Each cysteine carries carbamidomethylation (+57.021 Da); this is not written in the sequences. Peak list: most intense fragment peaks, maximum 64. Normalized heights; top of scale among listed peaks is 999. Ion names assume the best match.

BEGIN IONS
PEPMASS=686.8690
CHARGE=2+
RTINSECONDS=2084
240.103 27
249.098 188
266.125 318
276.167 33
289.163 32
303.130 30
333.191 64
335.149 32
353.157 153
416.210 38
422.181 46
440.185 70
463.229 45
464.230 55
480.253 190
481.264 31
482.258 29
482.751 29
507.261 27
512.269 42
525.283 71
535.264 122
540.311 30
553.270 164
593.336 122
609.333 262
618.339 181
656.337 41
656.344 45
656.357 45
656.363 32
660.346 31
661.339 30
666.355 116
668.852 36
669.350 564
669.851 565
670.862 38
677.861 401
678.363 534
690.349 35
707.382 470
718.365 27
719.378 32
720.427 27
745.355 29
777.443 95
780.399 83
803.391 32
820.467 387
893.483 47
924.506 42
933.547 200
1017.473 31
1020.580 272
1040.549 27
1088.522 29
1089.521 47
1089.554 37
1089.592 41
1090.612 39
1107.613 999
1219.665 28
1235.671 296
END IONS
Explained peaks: y2 at 276.167 | y3 at 333.191 | y4 at 480.253 | y5 at 593.336 | y6 at 707.382 | y7 at 820.467 | y8 at 933.547 | y9 at 1020.580 | y10 at 1107.613 | y11 at 1235.671 | y11^2 at 618.339 | b2 at 266.125 | b3 at 353.157 | b4 at 440.185 | b5 at 553.270 | b6 at 666.355 | b7 at 780.399 | b8 at 893.483 | b9 at 1040.549 | y4-17 at 463.229 | y6-17 at 690.349 | y10-18 at 1089.592 | y11-18^2 at 609.333 | b2-17 at 249.098 | b3-18 at 335.149 | b4-18 at 422.181 | b5-18 at 535.264 | b9-17^2 at 512.269 | parent-18^2 at 677.861 | parent-17^2 at 678.363 | int. QSS at 303.130 | int. QSSL at 416.210
Hits: {"HQSSLINLFGTR": "99%"}
Calculated monoisotopic mass: 1371.7259 Da | Precursor error: -1.8 ppm | Explained intensity: 73% | Bonds covered: 10 of 11 | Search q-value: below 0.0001 | Observed mass: 1371.723 Da

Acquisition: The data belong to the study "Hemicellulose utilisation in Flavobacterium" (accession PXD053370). Material from Flavobacterium sp. F52 was analysed. Experimental condition: strain: DSM2064 (UW101); material: whole cells; medium: minimal A medium with xyloglucan. Cleaved with trypsin. The mass spectrometer was Orbitrap Fusion.